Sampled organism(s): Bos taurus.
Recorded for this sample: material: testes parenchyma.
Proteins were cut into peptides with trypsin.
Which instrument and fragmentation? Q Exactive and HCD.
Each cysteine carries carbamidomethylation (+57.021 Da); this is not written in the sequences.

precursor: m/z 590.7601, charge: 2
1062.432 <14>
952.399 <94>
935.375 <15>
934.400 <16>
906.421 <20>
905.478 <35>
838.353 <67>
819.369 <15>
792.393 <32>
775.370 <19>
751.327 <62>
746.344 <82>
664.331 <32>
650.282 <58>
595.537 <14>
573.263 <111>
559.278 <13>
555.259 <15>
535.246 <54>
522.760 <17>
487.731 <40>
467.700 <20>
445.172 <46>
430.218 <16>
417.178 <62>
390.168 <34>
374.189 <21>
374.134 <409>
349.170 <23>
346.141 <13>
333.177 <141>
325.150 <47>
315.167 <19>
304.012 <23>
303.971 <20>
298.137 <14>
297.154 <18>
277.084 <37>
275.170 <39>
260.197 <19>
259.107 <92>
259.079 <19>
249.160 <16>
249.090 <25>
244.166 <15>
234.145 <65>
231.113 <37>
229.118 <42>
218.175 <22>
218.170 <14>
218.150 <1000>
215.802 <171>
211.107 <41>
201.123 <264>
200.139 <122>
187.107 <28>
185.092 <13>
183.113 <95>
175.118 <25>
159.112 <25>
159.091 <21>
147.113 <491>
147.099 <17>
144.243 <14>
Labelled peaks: y1 = 147.113; y2 = 234.145; y3 = 349.170; y4 = 535.246; y5 = 650.282; y6 = 751.327; y7 = 838.353; y8 = 952.399; b2 = 229.118; y8-H2O = 934.400; y8-NH3 = 935.375; y8-H2O^2 = 467.700; b2-H2O = 211.107; b3-H2O = 325.150; a2 = 201.123; a3 = 315.167; Imm-W = 159.091
Shortlist:
1. EVNSTDWDSK, 0.99
Formula: C49H73N13O21 | Monoisotopic mass: 1179.5044 Da | Mass error: +1.1 ppm | Share of listed intensity explained: 31% | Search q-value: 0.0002 | Protein: Charged multivesicular body protein 7 (CHMP7, A6H704) | Order not fixed by the main ion series: E1-V2